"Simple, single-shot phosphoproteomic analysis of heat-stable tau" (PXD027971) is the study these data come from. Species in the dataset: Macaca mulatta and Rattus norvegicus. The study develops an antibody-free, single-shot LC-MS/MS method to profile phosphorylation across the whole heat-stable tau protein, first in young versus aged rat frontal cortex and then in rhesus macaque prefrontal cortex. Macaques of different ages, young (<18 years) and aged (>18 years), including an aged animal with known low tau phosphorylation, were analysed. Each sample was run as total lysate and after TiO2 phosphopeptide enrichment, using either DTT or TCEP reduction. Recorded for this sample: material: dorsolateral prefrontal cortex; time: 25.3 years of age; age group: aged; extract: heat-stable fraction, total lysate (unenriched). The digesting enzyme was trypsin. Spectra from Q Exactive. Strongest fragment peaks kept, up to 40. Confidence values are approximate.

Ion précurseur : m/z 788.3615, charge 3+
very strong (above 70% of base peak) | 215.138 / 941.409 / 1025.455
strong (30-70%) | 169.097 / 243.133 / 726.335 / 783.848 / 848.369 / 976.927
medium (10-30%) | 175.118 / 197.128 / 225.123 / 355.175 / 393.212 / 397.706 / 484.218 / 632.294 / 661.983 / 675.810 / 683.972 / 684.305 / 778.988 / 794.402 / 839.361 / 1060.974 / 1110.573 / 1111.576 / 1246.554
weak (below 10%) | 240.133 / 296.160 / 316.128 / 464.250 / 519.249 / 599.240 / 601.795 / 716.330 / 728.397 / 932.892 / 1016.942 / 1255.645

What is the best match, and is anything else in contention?
ELAPAWEDTSPEQDNRYWR
Confidence: confident

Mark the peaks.
internal AP = 169.097, y1 = 175.118, a2 = 215.138, b2-H2O = 225.123, internal APA = 240.133, b2 = 243.133, b3-H2O = 296.160, internal WE = 316.128, internal PAW = 355.175, b4-H2O = 393.212, y5²⁺ = 397.706, b5-H2O = 464.250, internal PAWE = 484.218, y7²⁺ = 519.249, internal PAWED = 599.240, y9²⁺ = 632.294, y10²⁺ = 675.810, y16³⁺ = 683.972, y16³⁺ isotope = 684.305, y11²⁺ = 726.335, y12²⁺ = 783.848, y5 = 794.402, y13-H2O²⁺ = 839.361, y13²⁺ = 848.369, y14-NH3²⁺ = 932.892, y14²⁺ = 941.409, y15²⁺ = 976.927, y16-NH3²⁺ = 1016.942, y16²⁺ = 1025.455, y17²⁺ = 1060.974, y9-NH3 = 1246.554